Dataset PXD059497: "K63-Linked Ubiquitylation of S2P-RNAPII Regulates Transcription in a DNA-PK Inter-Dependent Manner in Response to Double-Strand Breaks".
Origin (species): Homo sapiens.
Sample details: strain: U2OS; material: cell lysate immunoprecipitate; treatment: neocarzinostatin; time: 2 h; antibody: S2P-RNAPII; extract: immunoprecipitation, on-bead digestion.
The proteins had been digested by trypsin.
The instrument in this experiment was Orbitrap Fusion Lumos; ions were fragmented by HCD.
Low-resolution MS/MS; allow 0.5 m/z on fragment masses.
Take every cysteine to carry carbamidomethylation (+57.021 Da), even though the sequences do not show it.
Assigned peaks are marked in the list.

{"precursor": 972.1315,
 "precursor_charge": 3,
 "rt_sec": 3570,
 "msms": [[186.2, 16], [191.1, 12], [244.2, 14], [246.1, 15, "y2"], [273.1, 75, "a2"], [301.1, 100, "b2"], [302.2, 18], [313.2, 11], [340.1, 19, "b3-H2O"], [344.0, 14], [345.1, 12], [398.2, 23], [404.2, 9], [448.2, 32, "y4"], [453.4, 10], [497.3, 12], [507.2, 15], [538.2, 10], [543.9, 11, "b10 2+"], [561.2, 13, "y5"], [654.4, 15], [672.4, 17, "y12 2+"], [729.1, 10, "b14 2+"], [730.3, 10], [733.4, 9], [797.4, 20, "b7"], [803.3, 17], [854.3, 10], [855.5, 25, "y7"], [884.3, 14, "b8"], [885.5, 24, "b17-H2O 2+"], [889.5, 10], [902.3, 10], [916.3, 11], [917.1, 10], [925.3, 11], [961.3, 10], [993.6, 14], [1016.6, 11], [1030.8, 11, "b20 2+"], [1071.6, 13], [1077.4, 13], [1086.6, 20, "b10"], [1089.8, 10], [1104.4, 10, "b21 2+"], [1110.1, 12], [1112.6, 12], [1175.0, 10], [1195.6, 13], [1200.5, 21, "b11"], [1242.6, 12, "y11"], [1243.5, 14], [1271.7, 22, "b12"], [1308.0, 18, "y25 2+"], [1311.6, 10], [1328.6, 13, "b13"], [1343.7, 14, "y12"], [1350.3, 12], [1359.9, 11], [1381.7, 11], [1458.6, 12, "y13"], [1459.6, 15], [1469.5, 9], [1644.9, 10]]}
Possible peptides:
- HYGPGWVSMANAGKDTN[+0.9840]GSQFFITTVK (confidence 75%)
- HYGPGWVSMANAGKDTNGSQ[+0.9840]FFITTVK (confidence 25%)
Same sequence; the site is what is uncertain.
Source protein: Peptidyl-prolyl cis-trans isomerase B (PPIB, P23284)
Position in protein: 132-158